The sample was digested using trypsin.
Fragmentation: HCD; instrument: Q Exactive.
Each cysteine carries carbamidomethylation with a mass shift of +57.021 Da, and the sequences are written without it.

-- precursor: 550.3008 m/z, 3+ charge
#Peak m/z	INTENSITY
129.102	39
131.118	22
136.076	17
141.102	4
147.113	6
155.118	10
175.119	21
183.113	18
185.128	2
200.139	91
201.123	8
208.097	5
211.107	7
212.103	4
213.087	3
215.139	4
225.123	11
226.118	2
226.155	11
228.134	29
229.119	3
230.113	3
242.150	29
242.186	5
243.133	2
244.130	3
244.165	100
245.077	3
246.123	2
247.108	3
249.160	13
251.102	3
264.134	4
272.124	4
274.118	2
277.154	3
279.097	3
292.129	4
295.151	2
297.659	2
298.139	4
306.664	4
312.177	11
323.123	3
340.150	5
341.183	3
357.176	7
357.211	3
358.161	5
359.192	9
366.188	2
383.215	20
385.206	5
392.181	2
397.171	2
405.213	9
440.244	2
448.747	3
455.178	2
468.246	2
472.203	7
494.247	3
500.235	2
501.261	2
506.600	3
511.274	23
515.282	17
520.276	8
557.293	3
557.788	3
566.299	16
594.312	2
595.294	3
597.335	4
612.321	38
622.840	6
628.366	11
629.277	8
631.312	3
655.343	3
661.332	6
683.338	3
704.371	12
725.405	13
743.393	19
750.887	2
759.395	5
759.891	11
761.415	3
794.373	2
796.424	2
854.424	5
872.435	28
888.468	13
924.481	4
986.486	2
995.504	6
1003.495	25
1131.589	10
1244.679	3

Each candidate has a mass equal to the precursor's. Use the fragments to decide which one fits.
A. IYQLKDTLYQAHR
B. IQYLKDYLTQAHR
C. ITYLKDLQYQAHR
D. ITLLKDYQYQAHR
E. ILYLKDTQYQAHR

Best fit: B
Compare the matched b and y ions: 13 for A, 18 for B, 5 for C, 6 for D and 4 for E.

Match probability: 99%
Peak assignments:
  136.076 immonium Y
  175.119 y1
  225.123 b2-NH3
  242.150 b2
  295.151 y2-NH3
  297.659 y5-H2O^2
  306.664 y5^2
  312.177 y2
  357.211 int(LKD)
  366.188 y3-NH3
  383.215 y3
  392.181 int(DYL)
  405.213 b3
  494.247 y4-NH3
  511.274 y4
  520.276 int(YLKD)
  557.293 y9-H2O^2
  557.788 y9-NH3^2
  566.299 y9^2
  594.312 y5-H2O
  595.294 y5-NH3
  612.321 y5
  622.840 y10^2
  704.371 y11^2
  725.405 y6
  759.395 y12-H2O^2
  759.891 y12-NH3^2
  761.415 b6
  888.468 y7
  924.481 b7
  1003.495 y8
  1131.589 y9
  1244.679 y10
Likely co-fragmented peptide: NLEDIGVDPK (2+, m/z 550.29): y1 147.113, b2 228.134, y2 244.165, b3 357.176, y3 359.192, b4 472.203, y5 515.282, y6 628.366, y7 743.393, y8 872.435